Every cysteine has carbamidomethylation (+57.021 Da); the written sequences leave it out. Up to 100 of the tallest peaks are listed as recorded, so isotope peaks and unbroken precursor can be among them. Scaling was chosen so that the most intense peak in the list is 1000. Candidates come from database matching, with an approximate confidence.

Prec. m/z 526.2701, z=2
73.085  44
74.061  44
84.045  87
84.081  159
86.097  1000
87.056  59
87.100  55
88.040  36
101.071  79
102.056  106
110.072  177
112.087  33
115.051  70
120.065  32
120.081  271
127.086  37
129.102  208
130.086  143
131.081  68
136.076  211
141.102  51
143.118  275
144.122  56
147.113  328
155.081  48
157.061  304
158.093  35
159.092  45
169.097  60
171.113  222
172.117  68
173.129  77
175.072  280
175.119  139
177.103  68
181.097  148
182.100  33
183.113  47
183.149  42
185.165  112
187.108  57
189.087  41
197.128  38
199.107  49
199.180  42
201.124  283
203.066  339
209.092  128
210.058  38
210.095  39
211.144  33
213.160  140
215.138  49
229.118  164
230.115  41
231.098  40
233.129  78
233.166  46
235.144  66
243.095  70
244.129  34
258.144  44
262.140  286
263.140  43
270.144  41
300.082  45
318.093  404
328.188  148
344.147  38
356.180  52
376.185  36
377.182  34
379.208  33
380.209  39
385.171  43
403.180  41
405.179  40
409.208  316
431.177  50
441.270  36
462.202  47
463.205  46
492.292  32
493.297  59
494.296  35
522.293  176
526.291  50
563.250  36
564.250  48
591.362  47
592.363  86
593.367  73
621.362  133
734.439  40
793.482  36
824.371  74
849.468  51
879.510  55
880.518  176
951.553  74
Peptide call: SDDLVIFDK, 99%
Mods: none
Chemical formula: C47H74N10O17
Calculated mass: 1050.5233 Da
Error: +2.2 ppm
Explained intensity: 45%
Protein's organism: Caenorhabditis elegans
Peak annotations: 84.081 = K-NH3 immonium, 86.097 = L/I immonium, 87.100 = L/I immonium isotope, 88.040 = D immonium, 120.081 = F immonium, 129.102 = y1-H2O, 130.086 = y1-NH3, 147.113 = y1, 175.072 = a2, 203.066 = b2, 244.129 = y2-H2O, 262.140 = y2, 300.082 = b3-H2O, 318.093 = b3, 328.188 = internal DLV, 344.147 = internal DDL, 376.185 = internal IFD, 403.180 = a4, 409.208 = y3, 431.177 = b4, 441.270 = internal DLVI, 522.293 = y4, 621.362 = y5, 734.439 = y6, 849.468 = y7
Likely co-fragmented peptide: VASSIVIGFR [z=2] - 171.113 = b2, 175.119 = y1, 258.144 = b3, 379.208 = y3, 492.292 = y4, 591.362 = y5

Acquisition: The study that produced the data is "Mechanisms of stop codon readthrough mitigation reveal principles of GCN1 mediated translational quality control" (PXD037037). The study's record names Caenorhabditis elegans and Homo sapiens. Proteolysis: trypsin. Spectra from Q Exactive HF, fragmentation method HCD.